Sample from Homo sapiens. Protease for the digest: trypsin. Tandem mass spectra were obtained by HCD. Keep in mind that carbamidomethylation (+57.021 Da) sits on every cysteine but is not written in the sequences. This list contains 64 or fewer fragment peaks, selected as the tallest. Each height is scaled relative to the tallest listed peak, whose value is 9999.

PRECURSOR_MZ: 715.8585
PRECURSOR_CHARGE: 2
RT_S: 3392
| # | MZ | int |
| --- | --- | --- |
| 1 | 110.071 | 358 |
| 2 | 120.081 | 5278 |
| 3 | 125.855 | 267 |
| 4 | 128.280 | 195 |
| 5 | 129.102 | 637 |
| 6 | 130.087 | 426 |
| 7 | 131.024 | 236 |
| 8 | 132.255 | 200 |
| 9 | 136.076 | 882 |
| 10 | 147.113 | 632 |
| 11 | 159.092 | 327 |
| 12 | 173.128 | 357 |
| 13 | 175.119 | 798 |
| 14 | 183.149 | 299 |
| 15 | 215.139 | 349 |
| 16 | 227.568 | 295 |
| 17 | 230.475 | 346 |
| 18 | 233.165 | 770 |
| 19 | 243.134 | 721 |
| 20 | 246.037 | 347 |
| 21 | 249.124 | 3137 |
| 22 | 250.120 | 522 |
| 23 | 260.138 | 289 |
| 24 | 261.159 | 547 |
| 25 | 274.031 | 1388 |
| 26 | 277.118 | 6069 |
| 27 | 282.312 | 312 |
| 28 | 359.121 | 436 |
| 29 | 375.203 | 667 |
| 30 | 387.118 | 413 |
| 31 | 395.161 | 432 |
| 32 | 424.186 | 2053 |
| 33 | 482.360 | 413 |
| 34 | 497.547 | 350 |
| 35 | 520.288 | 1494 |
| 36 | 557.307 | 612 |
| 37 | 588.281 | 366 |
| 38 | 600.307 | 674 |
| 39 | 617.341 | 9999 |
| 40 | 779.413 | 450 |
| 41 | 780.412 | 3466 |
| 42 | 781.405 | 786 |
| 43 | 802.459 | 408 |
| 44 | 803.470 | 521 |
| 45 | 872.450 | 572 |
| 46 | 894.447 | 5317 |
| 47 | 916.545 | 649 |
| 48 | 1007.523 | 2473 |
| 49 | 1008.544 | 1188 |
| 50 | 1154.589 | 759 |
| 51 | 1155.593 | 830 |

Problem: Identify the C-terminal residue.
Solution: Arginine, R.

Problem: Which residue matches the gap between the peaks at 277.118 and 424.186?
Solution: The spacing of 147.068 matches phenylalanine (F), whose residue mass is 147.068.

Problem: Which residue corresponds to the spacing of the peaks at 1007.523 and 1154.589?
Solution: Difference 147.066, in line with phenylalanine (F) (residue mass 147.068).

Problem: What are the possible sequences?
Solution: FEFLNYPPFTR
ID confidence: 99%

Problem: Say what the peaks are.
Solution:
175.119 → y1
520.288 → y4
617.341 → y5
894.447 → y7
1007.523 → y8
1154.589 → y9
277.118 → b2
424.186 → b3
600.307 → y5-NH3
249.124 → a2
233.165 → int(FL-CO)
261.159 → int(FL)
375.203 → int(FLN)
120.081 → F immonium
136.076 → Y immonium
1155.593 → y9 M+1

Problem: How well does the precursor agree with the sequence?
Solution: The computed m/z is 715.8588; the error is therefore -0.4 ppm.

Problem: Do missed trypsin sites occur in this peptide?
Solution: The peptide contains none.

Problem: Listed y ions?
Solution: y1, y4, y5, y7, y8 and y9.